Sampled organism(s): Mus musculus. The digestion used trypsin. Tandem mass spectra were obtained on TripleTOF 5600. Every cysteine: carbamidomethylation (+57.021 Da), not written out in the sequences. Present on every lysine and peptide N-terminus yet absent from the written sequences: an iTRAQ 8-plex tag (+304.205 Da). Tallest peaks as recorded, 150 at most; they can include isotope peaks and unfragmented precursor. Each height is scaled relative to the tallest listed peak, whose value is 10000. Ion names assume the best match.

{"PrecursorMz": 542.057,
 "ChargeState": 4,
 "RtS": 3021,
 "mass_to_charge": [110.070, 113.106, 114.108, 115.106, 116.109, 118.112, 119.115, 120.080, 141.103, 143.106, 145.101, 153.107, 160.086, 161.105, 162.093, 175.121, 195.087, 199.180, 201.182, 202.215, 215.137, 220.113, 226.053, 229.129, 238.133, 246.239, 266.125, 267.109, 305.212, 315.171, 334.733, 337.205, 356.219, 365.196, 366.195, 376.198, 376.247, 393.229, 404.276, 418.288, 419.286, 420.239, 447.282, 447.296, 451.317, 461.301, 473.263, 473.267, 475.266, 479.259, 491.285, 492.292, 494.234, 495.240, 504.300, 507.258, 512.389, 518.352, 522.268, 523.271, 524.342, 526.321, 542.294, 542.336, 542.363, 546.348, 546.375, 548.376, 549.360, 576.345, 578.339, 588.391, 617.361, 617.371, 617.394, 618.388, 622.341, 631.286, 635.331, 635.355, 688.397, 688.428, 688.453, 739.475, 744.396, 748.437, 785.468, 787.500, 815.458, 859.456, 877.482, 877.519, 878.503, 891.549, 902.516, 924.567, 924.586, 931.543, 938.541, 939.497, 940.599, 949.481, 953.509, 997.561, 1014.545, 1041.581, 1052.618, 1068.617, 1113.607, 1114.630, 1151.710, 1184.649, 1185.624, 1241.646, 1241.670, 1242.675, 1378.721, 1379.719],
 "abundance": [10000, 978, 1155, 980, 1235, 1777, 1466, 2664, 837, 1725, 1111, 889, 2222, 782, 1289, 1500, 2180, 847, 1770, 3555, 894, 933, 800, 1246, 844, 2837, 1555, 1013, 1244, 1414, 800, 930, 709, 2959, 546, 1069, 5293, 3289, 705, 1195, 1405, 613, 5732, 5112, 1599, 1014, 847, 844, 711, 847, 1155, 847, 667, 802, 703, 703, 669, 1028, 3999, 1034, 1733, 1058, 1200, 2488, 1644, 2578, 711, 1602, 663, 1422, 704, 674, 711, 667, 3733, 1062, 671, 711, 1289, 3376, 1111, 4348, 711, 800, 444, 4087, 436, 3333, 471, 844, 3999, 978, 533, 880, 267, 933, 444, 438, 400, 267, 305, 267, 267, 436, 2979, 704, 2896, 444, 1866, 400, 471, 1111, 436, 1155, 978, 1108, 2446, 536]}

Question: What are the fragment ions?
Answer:
110.070	Imm-H
113.106	reporter
114.108	reporter
115.106	reporter
116.109	reporter
118.112	reporter
119.115	reporter
175.121	y1
195.087	int(HG)
229.129	y2-NH3
266.125	int(HGA)
267.109	int(HE)
305.212	cleaved tag
356.219	int(ELL)
365.196	int(AVHG)
366.195	int(AVHG) iso1
376.198	y3-NH3
376.247	b1
393.229	y3
419.286	a2
447.282	b2
473.267	b12^3
479.259	int(VHEL)
491.285	b8^2
518.352	a3
522.268	y4
523.271	y4 iso1
546.348	b3
576.345	b10^2
617.394	b4
635.355	y5
688.428	b5
748.437	y6
787.500	b6
859.456	y7-H2O
877.482	y7
924.567	b7
1014.545	y8
1052.618	b9
1113.607	y9
1184.649	y10
1241.670	y11
1242.675	y11 iso1
1378.721	y12
1379.719	y12 iso1

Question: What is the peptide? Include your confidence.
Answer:
#1 AAVAAVHGAVHELLEFAR	confident